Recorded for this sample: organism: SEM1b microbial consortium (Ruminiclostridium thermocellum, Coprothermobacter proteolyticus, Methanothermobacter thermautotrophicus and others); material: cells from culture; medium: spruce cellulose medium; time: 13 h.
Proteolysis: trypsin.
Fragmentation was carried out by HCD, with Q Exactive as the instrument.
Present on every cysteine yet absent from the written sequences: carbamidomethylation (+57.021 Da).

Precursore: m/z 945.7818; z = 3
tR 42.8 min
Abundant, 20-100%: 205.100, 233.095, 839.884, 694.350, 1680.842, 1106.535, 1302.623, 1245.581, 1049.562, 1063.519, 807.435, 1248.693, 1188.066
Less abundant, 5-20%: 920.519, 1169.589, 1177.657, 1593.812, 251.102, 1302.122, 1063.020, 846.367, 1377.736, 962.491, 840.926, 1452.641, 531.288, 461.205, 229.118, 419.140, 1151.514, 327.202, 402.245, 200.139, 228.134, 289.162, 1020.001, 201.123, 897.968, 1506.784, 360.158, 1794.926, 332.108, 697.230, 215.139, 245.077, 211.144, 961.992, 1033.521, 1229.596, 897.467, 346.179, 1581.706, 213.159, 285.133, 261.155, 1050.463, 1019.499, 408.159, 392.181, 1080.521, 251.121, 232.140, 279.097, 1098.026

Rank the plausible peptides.
TMIDYSSDEISSEEAKELIYEINR - firm

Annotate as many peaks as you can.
{"200.139": "AK internal", "201.123": "IS internal", "205.100": "a2+", "228.134": "IN internal", "229.118": "ID internal", "233.095": "b2+", "245.077": "DE internal", "251.102": "YS internal", "279.097": "DY internal", "289.162": "y2+", "332.108": "SDE internal", "346.179": "b3+", "360.158": "MID internal", "392.181": "IDY internal", "402.245": "y3+", "419.140": "SSDE internal", "461.205": "b4+", "531.288": "y4+", "694.350": "y5+", "807.435": "y6+", "840.926": "y14++", "897.467": "y15++", "897.968": "y15++ isotope", "920.519": "y7+", "961.992": "y16++", "962.491": "y16++ isotope", "1019.499": "y17++", "1020.001": "y17++ isotope", "1049.562": "y8+", "1063.020": "y18++", "1063.519": "y18++ isotope", "1098.026": "y19-NH3++", "1106.535": "y19++", "1177.657": "y9+", "1188.066": "y20++", "1245.581": "y21++", "1248.693": "y10+", "1302.122": "y22++", "1302.623": "y22++ isotope", "1377.736": "y11+", "1506.784": "y12+", "1593.812": "y13+", "1680.842": "y14+"}

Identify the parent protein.
Proposed homoserine kinase (Cthe_1292, A3DEZ5, Acetivibrio thermocellus), residues 111 to 134.

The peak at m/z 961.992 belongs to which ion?
The peak at m/z 961.992 is the ion y16++, which here means the last 16 residues (EISSEEAKELIYEINR), charge 2+.

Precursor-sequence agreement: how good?
From the calculated m/z, 945.7795, an error of +2.4 ppm follows.

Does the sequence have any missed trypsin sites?
Number missed: 1, directly after K16.